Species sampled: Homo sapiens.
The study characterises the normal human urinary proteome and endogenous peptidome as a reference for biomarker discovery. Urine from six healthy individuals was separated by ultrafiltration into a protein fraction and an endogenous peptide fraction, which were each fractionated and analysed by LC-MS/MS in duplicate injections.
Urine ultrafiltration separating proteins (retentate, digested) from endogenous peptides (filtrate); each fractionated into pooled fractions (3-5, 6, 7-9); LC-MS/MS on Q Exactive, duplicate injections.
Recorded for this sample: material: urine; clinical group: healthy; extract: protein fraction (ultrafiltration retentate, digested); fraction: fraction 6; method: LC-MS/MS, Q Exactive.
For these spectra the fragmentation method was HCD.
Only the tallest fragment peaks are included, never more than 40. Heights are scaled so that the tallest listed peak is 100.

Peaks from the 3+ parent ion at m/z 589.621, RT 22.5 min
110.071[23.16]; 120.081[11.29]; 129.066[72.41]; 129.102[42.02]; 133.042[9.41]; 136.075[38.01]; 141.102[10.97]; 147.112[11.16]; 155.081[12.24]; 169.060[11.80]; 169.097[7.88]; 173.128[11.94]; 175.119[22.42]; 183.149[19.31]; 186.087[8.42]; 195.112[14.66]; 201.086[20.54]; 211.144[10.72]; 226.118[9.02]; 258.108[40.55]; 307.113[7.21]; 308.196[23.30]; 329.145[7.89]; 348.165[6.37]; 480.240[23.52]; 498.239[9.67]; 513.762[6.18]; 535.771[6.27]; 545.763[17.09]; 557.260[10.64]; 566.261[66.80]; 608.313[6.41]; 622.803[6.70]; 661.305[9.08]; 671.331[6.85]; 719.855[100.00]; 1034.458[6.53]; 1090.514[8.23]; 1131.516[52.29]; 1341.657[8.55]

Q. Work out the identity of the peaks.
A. {"175.119": "y1 +R", "498.239": "y4 +GHE", "661.305": "y5 +Y", "1034.458": "y9", "1131.516": "y10 +P", "566.261": "y10^2", "622.803": "y11^2 +L", "1341.657": "y12 +P", "671.331": "y12^2", "719.855": "y13^2 +P", "129.066": "b2 +GA", "258.108": "b3 +E", "329.145": "b4 +A", "557.260": "y10-18^2", "141.102": "int(AP-28)", "155.081": "int(PG)", "169.097": "int(AP)", "183.149": "int(PL-28)", "195.112": "int(PP)", "201.086": "int(AE)", "211.144": "int(PL)", "308.196": "int(PPL)", "110.071": "imm(H)", "136.075": "imm(Y)"}

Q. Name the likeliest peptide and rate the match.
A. GAEAPPLPGTSQYGHER (99%)